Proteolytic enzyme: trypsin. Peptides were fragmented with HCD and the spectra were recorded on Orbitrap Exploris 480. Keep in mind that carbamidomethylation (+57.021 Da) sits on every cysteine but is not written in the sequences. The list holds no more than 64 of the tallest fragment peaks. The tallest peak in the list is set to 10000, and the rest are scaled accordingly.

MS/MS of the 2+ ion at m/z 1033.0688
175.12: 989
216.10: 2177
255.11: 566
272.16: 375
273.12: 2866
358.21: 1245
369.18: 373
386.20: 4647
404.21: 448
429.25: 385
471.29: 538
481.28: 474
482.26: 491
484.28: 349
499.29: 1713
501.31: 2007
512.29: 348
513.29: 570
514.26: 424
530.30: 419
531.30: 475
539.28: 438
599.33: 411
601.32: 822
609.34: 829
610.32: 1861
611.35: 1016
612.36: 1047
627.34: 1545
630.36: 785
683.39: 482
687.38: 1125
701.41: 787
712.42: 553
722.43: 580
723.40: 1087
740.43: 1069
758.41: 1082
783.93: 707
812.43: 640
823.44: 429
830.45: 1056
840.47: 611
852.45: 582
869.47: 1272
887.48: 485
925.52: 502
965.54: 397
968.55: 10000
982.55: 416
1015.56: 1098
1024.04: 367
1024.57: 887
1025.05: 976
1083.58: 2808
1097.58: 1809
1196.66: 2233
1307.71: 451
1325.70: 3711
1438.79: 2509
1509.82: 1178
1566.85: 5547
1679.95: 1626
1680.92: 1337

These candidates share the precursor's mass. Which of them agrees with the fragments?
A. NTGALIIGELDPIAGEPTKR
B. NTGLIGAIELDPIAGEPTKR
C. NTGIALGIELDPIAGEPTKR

Answer: B

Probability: 99%
Ion assignments: 968.55 is y9; 1566.85 is y15; 386.20 is b4; 1325.70 is y12; 273.12 is b3; 1083.58 is y10; 1438.79 is y13; 1196.66 is y11; 216.10 is b2; 501.31 is y4; 610.32 is b7-NH3; 1097.58 is b11; 499.29 is b5; 627.34 is b7; 869.47 is b9; 358.21 is a4; 1509.82 is y14; 687.38 is y6; 723.40 is b8-NH3; 758.41 is y7; 740.43 is b8; 175.12 is y1; 609.34 is b7-H2O; 783.93 is y15++; 840.47 is y16++; 852.45 is b9-NH3; 722.43 is b8-H2O; 255.11 is b3-H2O; 471.29 is a5; 925.52 is y18++; 482.26 is b5-NH3; 481.28 is b5-H2O; 1307.71 is b13; 539.28 is b6-NH3; 982.55 is b10; 965.54 is b10-NH3; 272.16 is internal TGL; 369.18 is b4-NH3